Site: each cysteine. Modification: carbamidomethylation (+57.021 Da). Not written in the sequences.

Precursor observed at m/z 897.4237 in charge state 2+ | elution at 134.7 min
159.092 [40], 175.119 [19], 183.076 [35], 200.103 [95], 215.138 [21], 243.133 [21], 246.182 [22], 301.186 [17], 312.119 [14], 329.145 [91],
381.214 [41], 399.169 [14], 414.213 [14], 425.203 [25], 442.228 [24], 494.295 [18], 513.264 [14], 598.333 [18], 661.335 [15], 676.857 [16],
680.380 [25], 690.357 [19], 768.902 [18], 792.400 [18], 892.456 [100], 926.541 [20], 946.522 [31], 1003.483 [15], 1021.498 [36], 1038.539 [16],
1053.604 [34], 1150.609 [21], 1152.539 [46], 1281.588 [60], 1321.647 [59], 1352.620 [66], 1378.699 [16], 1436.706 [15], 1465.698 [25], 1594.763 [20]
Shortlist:
1. AQELAEMEPDWISFK: 99%
Modified residues: none
Calculated monoisotopic mass: 1792.8342 Da
Precursor mass error: -0.7 ppm
Share of listed intensity explained: 69%
Bonds covered: 10 of 14
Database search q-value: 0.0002
Source protein: Pyruvate carboxylase c-terminal domain (pycA, O67484)
Location: 183-197
Taxon: Aquifex aeolicus
Specificity: one end was not made by the enzyme
Order not shown by the fragments: A1-Q2, P9-D10, S13-K15
Explained peaks:
159.092 [40] = immonium W, 175.119 [19] = ?, 183.076 [35] = b2-NH3, 200.103 [95] = b2, 215.138 [21] = EL-CO internal, 243.133 [21] = EL internal, 246.182 [22] = ?, 301.186 [17] = ?, 312.119 [14] = b3-NH3, 329.145 [91] = b3,
381.214 [41] = y3, 399.169 [14] = PDW internal, 414.213 [14] = ?, 425.203 [25] = b4-NH3, 442.228 [24] = b4, 494.295 [18] = y4, 513.264 [14] = b5, 598.333 [18] = ?, 661.335 [15] = ?, 676.857 [16] = ?,
680.380 [25] = y5, 690.357 [19] = ?, 768.902 [18] = ?, 792.400 [18] = ?, 892.456 [100] = y7, 926.541 [20] = ?, 946.522 [31] = ?, 1003.483 [15] = y8-H2O, 1021.498 [36] = y8, 1038.539 [16] = ?,
1053.604 [34] = ?, 1150.609 [21] = ?, 1152.539 [46] = y9, 1281.588 [60] = y10, 1321.647 [59] = ?, 1352.620 [66] = y11, 1378.699 [16] = ?, 1436.706 [15] = ?, 1465.698 [25] = y12, 1594.763 [20] = y13

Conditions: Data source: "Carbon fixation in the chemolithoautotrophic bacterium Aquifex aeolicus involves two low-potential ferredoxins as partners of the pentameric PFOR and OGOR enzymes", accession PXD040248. The sample analysed here came from Aquifex aeolicus. Conditions of this sample: strain: VF5; material: cells; medium: SME mineral medium with thiosulfate under H2/CO2; time: late exponential phase; extract: total protein extract (5% SDS), S-Trap digestion. Digestion of the proteins employed trypsin. Mass spectrometer Q Exactive, fragmentation HCD.